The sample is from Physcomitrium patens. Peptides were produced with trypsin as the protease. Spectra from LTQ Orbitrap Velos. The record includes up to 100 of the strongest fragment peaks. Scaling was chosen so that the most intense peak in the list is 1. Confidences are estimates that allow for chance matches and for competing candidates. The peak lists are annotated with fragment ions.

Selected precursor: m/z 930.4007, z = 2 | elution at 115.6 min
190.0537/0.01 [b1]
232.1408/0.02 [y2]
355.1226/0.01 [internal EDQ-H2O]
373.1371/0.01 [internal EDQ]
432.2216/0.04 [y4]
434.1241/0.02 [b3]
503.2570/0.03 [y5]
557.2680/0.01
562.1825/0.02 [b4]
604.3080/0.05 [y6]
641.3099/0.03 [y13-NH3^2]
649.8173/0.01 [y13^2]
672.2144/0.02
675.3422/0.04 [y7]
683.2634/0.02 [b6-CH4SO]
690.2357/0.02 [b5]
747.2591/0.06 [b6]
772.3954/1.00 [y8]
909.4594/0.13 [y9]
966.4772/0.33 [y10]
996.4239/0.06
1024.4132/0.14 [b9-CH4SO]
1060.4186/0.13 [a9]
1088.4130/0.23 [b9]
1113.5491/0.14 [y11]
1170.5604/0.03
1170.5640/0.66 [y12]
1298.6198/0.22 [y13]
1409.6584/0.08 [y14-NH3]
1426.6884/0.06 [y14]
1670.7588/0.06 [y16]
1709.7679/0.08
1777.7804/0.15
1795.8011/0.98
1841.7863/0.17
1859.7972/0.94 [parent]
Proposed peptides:
1) [Acetyl]-M[Oxidation]EDQQGFGHPATAAEGR (0.99)
Modifications: acetylation on the N-terminus and oxidation on M1
Monoisotopic mass: 1858.7904 Da
Explained intensity: 75%
Bond coverage: 13 of 16
From protein: Uncharacterized protein (PHYPA_016527, A9SRN3)
Location: 1-17
Observed mass: 1858.787 Da
Order not fixed by the main ion series: E2-D3, A14-E15, G16-R17